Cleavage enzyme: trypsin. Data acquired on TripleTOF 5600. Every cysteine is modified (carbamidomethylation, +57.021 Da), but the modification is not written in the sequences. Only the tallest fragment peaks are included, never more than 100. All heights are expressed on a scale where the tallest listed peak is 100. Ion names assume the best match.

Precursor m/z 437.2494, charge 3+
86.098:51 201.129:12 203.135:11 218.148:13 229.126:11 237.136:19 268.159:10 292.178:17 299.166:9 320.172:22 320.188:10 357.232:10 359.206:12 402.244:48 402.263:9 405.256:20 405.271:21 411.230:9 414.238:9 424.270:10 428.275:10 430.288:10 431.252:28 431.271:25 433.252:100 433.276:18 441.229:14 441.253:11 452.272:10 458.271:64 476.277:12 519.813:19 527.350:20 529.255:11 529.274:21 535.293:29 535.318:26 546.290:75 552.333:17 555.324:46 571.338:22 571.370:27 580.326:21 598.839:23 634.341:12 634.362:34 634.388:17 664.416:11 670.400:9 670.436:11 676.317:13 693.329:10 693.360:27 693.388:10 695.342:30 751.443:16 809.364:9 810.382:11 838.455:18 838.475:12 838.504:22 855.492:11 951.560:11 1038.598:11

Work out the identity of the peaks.
- y5, 527.350
- y6 +H, 664.416
- y7 +S, 751.443
- y8 +S, 838.475
- y9 +L, 951.560
- y9^2+, 476.277
- y10 +S, 1038.598
- y11^2+ +A, 555.324
- y12^2+ +S, 598.839
- y8-NH3^2+, 411.230
- prec-H2O^3+, 431.252
- imm L/I, 86.098

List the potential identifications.
LSASLSSHPGILK (very strong)

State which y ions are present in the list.
y5, y6, y7, y8, y9, y10, y11 and y12.

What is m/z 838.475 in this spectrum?
The ion observed at m/z 838.475 is y8. It represents the last 8 residues (SSHPGILK), charge 1+.

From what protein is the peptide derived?
Protein FAM180A (FAM180A, Q6UWF9), residues 107 to 119.